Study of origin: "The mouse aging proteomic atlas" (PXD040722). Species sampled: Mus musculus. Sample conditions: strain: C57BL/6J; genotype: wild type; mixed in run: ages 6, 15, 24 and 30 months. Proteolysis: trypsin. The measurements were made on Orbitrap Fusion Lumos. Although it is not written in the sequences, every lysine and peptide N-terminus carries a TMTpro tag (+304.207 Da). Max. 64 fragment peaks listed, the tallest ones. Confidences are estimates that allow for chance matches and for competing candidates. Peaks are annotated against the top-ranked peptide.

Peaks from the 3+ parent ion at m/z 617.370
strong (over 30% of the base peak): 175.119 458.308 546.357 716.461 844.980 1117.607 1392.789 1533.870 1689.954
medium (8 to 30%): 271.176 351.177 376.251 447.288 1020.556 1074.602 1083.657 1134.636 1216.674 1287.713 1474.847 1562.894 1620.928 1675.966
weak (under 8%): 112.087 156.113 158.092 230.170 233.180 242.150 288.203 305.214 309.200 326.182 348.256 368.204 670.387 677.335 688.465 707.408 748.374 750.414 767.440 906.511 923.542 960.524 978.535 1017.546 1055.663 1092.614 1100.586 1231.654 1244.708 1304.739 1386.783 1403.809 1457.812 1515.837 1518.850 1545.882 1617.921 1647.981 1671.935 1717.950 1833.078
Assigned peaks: 175.119 = y1; 288.203 = y2; 458.308 = y4; 670.387 = y6; 767.440 = y7; 923.542 = y8; 1134.636 = y10; 1304.739 = y12; 1403.809 = y13; 1474.847 = y14; 376.251 = b1; 447.288 = b2; 546.357 = b3; 716.461 = b5; 1083.657 = b8; 1392.789 = b11; 1562.894 = b13; 1675.966 = b14; 158.092 = y1-NH3; 271.176 = y2-NH3; 750.414 = y7-NH3; 906.511 = y8-NH3; 1020.556 = y9-NH3; 1117.607 = y10-NH3; 1216.674 = y11-NH3; 1287.713 = y12-NH3; 1386.783 = y13-NH3; 1457.812 = y14-NH3; 1545.882 = b13-NH3; 348.256 = a1; 688.465 = a5; 1055.663 = a8; 1647.981 = a14; 242.150 = internal AVA; 368.204 = internal PNR; 677.335 = internal PNRPPD; 112.087 = imm. R-NH3; 305.214 = intact tag
Interpretation: AAVAVPNRPPDAVLR (99%)
Mods: only the fixed ones
Chemical formula: C76[13C]7H141N23[15N]2O22
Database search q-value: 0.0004
From protein: Peroxisomal multifunctional enzyme type 2 (Hsd17b4, P51660)
Species: Mus musculus
Observed mass: 1849.088 Da
Order taken from the database: A4-V5, P6-N7, P10-D11, A12-V13